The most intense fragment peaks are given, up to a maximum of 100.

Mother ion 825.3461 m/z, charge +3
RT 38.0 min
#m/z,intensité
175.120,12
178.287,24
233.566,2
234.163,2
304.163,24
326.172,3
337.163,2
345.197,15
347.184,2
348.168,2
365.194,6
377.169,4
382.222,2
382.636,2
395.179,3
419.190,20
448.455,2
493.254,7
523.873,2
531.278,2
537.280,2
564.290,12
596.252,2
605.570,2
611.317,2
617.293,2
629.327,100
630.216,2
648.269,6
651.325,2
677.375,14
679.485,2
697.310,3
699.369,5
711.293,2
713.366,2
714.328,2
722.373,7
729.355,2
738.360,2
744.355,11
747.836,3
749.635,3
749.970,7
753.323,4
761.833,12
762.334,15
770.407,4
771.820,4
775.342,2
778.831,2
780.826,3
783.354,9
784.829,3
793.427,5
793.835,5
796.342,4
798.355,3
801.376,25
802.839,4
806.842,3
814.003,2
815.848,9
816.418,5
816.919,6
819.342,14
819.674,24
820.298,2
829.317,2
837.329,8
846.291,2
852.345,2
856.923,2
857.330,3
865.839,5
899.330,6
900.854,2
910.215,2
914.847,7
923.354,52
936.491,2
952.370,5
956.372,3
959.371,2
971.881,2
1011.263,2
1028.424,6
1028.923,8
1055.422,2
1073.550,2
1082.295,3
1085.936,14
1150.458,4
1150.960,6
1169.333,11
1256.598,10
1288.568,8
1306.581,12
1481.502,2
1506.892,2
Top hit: LNHQAISATHC[Carbamidomethyl]C[Carbamidomethyl]EC[Trioxidation]GDPIDER
Match probability: 0.90
Alternatives: none in contention
Formula: C96H152N32O39S3
Calculated monoisotopic mass: 2473.0057 Da
Mass error: +4.4 ppm
Labelled peaks: y1 (175.120), y2 (304.163), DPI internal (326.172), HQA internal (337.163), b3-H2O (347.184), b3-NH3 (348.168), b3 (365.194), y3 (419.190), b4 (493.254), b10(2+) (537.280), b5 (564.290), y5-H2O (611.317), b11(2+) (617.293), y5 (629.327), b6 (677.375), b12(2+) (697.310), y6 (744.355), y19(3+) (749.635), y19(3+) 13C (749.970), b13-NH3(2+) (753.323), b13(2+) (761.833), b13(2+) 13C (762.334), y7 (801.376), parent-H2O(3+) (819.342), parent-NH3(3+) (819.674), y13(2+) (820.298), b14(2+) (837.329), b15-NH3(2+) (857.330), b15(2+) (865.839), y15(2+) (899.330), b16-NH3(2+) (914.847), b16(2+) (923.354), b9 (936.491), y8 (952.370), b17(2+) (971.881), b18(2+) (1028.424), b18(2+) 13C (1028.923), y18(2+) (1055.422), b10 (1073.550), b19(2+) (1085.936), b20(2+) (1150.458), b20(2+) 13C (1150.960)

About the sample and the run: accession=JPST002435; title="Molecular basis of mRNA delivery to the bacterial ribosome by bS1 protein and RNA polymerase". This sample is of Escherichia coli origin. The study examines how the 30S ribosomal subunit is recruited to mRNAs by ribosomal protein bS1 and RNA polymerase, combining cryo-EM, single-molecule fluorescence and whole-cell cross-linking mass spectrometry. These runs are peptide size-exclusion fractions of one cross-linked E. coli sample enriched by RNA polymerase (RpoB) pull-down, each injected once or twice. Sample conditions: fraction: peptide SEC fraction 10. Digested with trypsin. Precursors were fragmented using HCD; instrument: Orbitrap Fusion Lumos.